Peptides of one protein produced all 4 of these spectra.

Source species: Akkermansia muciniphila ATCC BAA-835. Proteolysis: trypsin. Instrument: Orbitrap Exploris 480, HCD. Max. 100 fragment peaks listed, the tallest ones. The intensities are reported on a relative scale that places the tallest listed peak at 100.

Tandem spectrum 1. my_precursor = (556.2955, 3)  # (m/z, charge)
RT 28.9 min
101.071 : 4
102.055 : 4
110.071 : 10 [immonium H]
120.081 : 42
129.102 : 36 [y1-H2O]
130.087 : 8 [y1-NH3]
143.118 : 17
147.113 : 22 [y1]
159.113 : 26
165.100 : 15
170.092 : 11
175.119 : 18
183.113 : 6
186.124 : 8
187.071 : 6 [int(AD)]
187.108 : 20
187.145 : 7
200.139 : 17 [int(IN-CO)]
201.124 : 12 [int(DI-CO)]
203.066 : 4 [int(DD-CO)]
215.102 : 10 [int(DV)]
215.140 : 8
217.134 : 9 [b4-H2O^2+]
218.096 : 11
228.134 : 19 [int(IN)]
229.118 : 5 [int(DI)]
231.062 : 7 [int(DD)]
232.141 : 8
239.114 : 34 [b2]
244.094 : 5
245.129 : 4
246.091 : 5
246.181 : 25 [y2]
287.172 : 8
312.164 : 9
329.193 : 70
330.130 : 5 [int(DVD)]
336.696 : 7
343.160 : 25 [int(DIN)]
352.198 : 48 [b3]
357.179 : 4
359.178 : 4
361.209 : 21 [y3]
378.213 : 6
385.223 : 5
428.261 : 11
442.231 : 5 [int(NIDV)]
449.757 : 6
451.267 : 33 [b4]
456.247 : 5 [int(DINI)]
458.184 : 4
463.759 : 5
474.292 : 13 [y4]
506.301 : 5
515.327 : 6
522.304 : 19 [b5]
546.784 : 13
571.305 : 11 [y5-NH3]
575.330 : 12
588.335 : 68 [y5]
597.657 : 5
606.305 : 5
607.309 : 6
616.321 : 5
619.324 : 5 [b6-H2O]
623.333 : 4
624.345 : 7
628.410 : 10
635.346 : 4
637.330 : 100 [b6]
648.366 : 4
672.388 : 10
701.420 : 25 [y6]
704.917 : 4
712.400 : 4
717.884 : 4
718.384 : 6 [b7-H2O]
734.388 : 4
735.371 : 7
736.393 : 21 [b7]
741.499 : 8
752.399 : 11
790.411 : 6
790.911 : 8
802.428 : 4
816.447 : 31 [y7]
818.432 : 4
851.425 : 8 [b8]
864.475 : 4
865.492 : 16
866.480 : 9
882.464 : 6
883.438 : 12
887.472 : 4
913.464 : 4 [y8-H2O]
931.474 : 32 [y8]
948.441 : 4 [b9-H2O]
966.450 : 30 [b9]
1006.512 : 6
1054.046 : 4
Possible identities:
1. THLVADVDDINIDVK: very strong
Probable second peptide in the scan: SVTGKPIKFSGEGEKLDQFGPFVPGR (5+), giving y1 = 175.12, b2 = 187.11, y2 = 232.14, y3 = 329.19, y4 = 428.26, y5 = 575.33, y6 = 672.39

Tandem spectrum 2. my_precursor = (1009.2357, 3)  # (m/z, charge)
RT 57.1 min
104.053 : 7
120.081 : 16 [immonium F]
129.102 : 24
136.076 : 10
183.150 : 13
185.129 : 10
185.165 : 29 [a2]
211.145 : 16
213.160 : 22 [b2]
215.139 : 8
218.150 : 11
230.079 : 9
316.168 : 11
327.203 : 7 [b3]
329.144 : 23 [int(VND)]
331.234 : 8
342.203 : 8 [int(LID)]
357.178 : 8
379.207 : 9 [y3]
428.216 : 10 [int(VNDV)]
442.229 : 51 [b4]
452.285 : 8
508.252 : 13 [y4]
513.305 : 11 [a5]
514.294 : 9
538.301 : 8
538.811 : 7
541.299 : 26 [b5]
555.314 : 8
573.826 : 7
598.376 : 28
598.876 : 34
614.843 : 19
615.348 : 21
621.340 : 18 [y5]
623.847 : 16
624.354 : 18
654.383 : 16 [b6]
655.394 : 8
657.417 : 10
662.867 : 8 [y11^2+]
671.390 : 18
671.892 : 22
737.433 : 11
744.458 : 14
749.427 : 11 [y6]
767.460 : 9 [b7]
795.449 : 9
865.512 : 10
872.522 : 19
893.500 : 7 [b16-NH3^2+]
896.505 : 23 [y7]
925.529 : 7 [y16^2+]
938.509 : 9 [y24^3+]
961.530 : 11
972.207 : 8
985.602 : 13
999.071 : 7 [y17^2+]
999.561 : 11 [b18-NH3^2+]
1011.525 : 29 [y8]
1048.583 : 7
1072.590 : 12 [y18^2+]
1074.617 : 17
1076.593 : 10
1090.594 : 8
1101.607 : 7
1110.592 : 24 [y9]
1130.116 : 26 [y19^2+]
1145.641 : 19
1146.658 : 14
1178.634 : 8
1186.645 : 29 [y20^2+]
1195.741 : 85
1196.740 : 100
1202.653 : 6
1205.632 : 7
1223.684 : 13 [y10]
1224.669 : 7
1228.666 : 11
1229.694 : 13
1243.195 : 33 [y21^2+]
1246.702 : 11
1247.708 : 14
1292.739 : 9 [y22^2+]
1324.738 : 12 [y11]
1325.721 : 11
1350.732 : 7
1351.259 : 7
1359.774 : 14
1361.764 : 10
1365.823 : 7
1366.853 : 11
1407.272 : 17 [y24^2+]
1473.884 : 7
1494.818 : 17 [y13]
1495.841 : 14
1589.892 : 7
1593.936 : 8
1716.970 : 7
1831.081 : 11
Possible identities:
1. IVNDVLIDFFKQVGLTLVDFKIEFGR: very strong
Probable second peptide in the scan: ALMIFTRQLATLIDAGLPLLQSLNVLAK (3+), giving b2 = 185.13, y2 = 218.15, b3 = 316.17, y3 = 331.23, y7 = 744.46, y8 = 872.52, b8 = 961.53, y9 = 985.60, b9 = 1074.62, y11 = 1195.74, b11 = 1246.70

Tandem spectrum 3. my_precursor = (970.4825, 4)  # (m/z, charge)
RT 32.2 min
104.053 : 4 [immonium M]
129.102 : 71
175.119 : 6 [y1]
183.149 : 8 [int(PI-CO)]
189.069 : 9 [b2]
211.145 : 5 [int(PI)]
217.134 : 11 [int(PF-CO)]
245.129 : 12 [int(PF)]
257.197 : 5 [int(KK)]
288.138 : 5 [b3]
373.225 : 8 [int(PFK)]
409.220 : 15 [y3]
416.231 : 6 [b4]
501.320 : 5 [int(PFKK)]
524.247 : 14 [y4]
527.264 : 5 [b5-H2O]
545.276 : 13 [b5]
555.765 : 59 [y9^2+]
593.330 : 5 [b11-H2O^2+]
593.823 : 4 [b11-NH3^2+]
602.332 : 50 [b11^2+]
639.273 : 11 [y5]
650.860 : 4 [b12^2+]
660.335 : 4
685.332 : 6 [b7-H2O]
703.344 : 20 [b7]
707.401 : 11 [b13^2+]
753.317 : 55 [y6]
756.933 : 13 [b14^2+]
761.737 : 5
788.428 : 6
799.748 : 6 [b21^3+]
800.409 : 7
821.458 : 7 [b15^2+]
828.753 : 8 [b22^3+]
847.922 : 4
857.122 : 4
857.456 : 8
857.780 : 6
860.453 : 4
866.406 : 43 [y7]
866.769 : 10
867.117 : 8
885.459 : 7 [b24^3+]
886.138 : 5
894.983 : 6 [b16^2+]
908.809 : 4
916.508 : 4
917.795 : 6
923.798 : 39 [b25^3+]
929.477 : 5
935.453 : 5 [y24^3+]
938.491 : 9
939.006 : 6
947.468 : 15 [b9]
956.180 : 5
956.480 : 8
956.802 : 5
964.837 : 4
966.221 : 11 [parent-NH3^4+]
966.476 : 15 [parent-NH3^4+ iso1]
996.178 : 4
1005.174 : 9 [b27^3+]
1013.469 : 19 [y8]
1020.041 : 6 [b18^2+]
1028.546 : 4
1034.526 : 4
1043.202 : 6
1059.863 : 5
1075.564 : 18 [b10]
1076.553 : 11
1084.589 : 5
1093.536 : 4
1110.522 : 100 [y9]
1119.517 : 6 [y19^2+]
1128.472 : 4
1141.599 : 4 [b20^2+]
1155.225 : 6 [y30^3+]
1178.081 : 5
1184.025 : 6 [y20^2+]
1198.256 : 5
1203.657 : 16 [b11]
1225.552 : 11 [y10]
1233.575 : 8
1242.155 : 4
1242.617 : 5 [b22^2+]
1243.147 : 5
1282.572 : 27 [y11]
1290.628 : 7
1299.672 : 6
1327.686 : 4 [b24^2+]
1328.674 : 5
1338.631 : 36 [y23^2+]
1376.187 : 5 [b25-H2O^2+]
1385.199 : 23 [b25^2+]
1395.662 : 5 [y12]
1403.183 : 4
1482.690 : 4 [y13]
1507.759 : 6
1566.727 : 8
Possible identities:
1. MGVKEGTPFKKPIVEFSYKDDSLGDPFINDDYAR: very strong

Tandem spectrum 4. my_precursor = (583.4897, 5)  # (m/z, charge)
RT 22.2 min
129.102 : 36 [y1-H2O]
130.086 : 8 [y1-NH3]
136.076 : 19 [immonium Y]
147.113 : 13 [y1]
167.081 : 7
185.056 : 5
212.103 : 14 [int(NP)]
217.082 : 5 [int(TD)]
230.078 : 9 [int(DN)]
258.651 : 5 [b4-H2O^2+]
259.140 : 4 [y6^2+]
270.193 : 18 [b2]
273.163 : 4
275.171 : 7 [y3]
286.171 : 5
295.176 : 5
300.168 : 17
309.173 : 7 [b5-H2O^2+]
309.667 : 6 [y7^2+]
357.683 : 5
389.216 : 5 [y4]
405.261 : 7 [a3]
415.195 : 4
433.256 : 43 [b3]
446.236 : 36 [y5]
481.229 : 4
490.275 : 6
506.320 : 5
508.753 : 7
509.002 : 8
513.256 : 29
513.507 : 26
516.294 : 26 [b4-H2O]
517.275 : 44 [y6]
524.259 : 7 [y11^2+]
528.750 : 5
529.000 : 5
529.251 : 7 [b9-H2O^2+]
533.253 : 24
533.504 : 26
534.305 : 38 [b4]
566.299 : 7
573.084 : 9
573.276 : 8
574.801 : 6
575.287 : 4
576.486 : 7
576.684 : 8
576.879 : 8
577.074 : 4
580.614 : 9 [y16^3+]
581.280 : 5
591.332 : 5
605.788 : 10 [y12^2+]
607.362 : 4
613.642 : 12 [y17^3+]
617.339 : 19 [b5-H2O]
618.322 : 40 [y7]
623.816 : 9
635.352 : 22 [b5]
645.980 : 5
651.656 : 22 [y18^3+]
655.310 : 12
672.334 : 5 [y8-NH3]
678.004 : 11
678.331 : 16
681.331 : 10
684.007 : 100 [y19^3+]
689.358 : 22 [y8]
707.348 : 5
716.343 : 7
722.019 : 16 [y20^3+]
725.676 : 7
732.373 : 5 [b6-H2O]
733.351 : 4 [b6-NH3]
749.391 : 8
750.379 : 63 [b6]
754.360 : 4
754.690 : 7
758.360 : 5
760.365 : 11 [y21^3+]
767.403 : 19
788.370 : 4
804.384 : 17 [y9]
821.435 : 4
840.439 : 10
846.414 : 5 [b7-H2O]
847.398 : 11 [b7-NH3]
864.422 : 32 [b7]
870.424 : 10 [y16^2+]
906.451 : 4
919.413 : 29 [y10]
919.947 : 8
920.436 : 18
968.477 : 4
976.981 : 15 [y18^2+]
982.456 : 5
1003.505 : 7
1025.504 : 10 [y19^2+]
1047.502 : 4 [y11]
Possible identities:
1. RLYTTDNPNVLRMEYKDDATAGNGAK: very strong

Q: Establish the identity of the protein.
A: Phosphoribosylaminoimidazole-succinocarboxamide synthase (purC, B2UP00).

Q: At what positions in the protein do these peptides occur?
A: RLYTTDNPNVLRMEYKDDATAGNGAK (11-36), THLVADVDDINIDVK (65-79), MGVKEGTPFKKPIVEFSYKDDSLGDPFINDDYAR (102-135), IVNDVLIDFFKQVGLTLVDFKIEFGR (154-179).

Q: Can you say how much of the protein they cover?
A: The peptides cover 101 of the 236 residues, i.e. 43%.